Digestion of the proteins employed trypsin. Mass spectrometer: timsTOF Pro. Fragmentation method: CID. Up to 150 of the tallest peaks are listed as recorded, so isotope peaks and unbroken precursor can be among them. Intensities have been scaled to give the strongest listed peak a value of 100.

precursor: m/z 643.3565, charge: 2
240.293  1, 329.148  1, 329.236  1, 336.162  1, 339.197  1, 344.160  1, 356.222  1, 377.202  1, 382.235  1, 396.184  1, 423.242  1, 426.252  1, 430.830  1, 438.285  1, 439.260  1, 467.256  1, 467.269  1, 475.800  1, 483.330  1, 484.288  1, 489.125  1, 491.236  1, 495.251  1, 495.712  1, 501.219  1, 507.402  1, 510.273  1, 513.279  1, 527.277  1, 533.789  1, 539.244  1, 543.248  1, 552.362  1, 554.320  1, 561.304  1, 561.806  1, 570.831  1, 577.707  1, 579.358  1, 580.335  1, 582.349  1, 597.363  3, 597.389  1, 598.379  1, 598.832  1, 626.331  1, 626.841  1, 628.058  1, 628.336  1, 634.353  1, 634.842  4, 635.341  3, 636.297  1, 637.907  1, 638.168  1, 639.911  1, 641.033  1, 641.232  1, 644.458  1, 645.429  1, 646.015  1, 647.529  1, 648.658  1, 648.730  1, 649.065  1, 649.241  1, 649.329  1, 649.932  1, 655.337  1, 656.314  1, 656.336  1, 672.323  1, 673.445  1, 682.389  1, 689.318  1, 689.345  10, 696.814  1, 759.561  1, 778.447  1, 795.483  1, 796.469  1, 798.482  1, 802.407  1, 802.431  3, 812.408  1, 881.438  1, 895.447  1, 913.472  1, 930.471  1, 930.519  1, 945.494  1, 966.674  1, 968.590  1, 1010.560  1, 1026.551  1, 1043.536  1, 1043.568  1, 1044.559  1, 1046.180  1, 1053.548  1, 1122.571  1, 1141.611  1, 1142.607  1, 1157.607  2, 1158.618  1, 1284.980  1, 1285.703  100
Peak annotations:
| m/z | ion |
|---|---|
| 377.202 | y3+ +TEK |
| 491.236 | y4+ +N |
| 689.345 | y6+ +PT |
| 802.431 | y7+ +L |
| 930.471 | y8+ +Q |
| 1043.568 | y9+ +I |
| 1157.607 | y10+ +N |
| 356.222 | b3+ +KNI |
| 484.288 | b4+ +Q |
| 597.363 | b5+ +L |
| 795.483 | b7+ +PT |
| 1010.560 | b9+ +NT |
| 672.323 | y6-NH3+ |
| 913.472 | y8-NH3+ |
| 1026.551 | y9-NH3+ |
| 513.279 | y9-H2O++ |
| 339.197 | b3-NH3+ |
| 467.256 | b4-NH3+ |
| 579.358 | b5-H2O+ |
| 580.335 | b5-NH3+ |
| 778.447 | b7-NH3+ |
| 1122.571 | b10-NH3+ |
| 561.304 | b10-H2O++ |
| 634.353 | precursor-H2O++ |
| 634.842 | precursor-NH3++ |
| 1285.703 | precursor+ |
| 561.806 | b10-H2O++ 13C |
| 635.341 | precursor-NH3++ 13C |
| 1158.618 | y10+ 13C |
Proposed sequence: KNIQLPTNTEK - near certain
Precursor error: -4.1 ppm
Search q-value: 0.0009
Measured neutral mass: 1284.698 Da
Residues the ladder does not order: P6-T7, E10-K11